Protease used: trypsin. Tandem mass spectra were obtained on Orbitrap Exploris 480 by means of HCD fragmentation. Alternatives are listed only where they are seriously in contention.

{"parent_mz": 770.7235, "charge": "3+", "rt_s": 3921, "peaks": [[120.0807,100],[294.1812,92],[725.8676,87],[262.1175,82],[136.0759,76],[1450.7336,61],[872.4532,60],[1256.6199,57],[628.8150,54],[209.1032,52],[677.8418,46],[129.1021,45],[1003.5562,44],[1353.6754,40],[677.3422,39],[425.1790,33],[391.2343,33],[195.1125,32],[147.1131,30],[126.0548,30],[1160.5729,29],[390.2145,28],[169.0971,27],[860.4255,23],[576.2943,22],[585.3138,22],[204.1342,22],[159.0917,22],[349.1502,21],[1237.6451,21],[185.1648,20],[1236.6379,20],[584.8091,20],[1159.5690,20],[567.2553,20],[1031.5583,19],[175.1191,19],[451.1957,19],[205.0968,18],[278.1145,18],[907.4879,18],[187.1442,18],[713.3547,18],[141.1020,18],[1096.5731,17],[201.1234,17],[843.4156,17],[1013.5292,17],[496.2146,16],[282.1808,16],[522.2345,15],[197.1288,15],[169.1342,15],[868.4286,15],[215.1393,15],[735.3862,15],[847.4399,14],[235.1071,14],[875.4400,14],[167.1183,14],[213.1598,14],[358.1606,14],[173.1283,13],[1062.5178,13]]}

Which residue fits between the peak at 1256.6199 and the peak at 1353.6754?
The spacing of 97.0555 matches proline (P), whose residue mass is 97.0528.

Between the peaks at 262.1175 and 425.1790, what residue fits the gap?
Observed difference: 163.0615. Matching residue: tyrosine (Y). Residue mass: 163.0633.

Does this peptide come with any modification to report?
No modification to report.

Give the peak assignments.
147.1131	y(1) +K
204.1342	y(2) +G
390.2145	y(3) +W
576.2943	y(4) +W
713.3547	y(5) +H
1062.5178	y(8) +SYV
1159.5690	y(9) +P
1256.6199	y(10) +P
628.8150	y(10)^2+
1353.6754	y(11) +P
677.3422	y(11)^2+
1450.7336	y(12) +P
725.8676	y(12)^2+
872.4532	y(15)^2+ +PPV
262.1175	b(2) +FN
425.1790	b(3) +Y
496.2146	b(4) +A
567.2553	b(5) +A
860.4255	b(8) +PPV
129.1021	y(1)-18
141.1020	internal-AP-28
167.1183	internal-PP-28
169.0971	internal-AP
169.1342	internal-PV-28
195.1125	internal-PP
197.1288	internal-PV
235.1071	internal-YA
278.1145	internal-NY
294.1812	internal-PPV
349.1502	internal-NYA
391.2343	internal-PPVP
120.0807	F immonium
136.0759	Y immonium
159.0917	W immonium
677.8418	y(11)^2+ isotope

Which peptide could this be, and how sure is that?
FNYAAPPVPPPPSYVHWWGK
Confidence: 99%

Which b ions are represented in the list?
b2, b3, b4, b5 and b8.

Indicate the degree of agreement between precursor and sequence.
The error is +2.8 ppm relative to the theoretical m/z of 770.7213.

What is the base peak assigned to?
The identity of the m/z 120.0807 peak is F immonium: the immonium ion of phenylalanine.